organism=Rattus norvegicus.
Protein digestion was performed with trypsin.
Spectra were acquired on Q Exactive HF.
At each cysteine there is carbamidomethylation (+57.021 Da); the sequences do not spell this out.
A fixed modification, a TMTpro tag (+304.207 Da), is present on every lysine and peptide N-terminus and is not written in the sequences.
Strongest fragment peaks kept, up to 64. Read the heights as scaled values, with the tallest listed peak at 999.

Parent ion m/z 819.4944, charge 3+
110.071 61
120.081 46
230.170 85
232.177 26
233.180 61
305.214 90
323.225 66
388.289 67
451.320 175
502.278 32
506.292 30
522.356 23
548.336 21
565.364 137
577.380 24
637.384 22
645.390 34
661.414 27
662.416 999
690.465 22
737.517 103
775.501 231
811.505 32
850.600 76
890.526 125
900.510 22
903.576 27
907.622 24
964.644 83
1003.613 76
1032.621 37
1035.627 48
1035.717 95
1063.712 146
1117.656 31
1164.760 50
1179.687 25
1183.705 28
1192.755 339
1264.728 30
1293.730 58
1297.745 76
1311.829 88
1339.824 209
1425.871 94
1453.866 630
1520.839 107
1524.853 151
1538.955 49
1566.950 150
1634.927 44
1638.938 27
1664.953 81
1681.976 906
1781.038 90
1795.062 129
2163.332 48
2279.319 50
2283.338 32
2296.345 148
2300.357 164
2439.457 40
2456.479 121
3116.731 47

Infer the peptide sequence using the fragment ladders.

The 3+ precursor at m/z 819.4944 corresponds to a neutral mass of 2455.461 Da.

The y series goes from the C-terminus, and its starting value is water plus a proton (19.018):
y1 451.320: +432.302 = K(+304.21)
y2 565.364: +114.044 = N
y3 662.416: +97.052 = P
y4 775.501: +113.085 = L/I
y5 890.526: +115.025 = D
y6 1003.613: +113.087 = L/I
y7 1117.656: +114.043 = N
y8 1264.728: +147.072 = F
Gap from the last y ion to MH+: 1191.74 = unidentified residues

b series, reading in from the N-terminus, initial value a proton (1.007):
b1 737.517: +736.510 = K(+304.21) with the terminal +304.21
b2 850.600: +113.083 = L/I
b3 907.622: +57.022 = G
b4 964.644: +57.022 = G
b5 1063.712: +99.068 = V
b6 1192.755: +129.043 = E
b7 1339.824: +147.069 = F
b8 1453.866: +114.042 = N
b9 1566.950: +113.084 = L/I
b10 1681.976: +115.026 = D
b11 1795.062: +113.086 = L/I
From the last b ion to the whole peptide (MH+, less water): 643.40 = unidentified residues

This spectrum was matched to KLGGVEFNIDLPNK, which has a computed mass of 2455.462 Da. Telling L from I takes more than these masses.

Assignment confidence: confident
Matched peaks: 120.081 -> immonium F; 305.214 -> cleaved tag; 451.320 -> y1; 548.336 -> y2-NH3; 565.364 -> y2; 645.390 -> y3-NH3; 661.414 -> b7-H2O++; 662.416 -> y3; 737.517 -> b1; 775.501 -> y4; 850.600 -> b2; 890.526 -> y5; 907.622 -> b3; 964.644 -> b4; 1003.613 -> y6; 1035.717 -> a5; 1063.712 -> b5; 1117.656 -> y7; 1164.760 -> a6; 1192.755 -> b6; 1264.728 -> y8; 1311.829 -> a7; 1339.824 -> b7; 1425.871 -> a8; 1453.866 -> b8; 1538.955 -> a9; 1566.950 -> b9; 1664.953 -> b10-NH3; 1681.976 -> b10; 1795.062 -> b11; 2456.479 -> p